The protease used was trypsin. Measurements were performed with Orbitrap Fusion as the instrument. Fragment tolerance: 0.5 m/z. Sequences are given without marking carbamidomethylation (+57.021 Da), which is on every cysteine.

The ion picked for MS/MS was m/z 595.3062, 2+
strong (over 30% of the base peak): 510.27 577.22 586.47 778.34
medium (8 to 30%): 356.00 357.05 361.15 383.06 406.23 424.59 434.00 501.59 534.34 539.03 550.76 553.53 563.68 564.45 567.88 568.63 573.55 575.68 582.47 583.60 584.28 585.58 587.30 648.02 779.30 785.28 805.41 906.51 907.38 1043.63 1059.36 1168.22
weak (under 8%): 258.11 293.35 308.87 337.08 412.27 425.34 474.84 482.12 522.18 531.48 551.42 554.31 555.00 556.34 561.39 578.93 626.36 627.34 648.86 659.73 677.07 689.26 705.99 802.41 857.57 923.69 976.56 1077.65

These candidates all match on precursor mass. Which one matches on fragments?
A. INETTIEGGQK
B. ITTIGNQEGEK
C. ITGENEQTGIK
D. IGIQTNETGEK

D. Tally of matched b and y ions: 4 for A, 3 for B, 2 for C and 11 for D.

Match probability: 99%
Identified fragments:
  258.11 y2-H2O
  412.27 b4
  510.27 y9²⁺
  539.03 y10²⁺
  586.47 parent-H2O²⁺
  778.34 y7
  779.30 y7+i
  857.57 b8
  906.51 y8
  907.38 y8+i
  1043.63 b10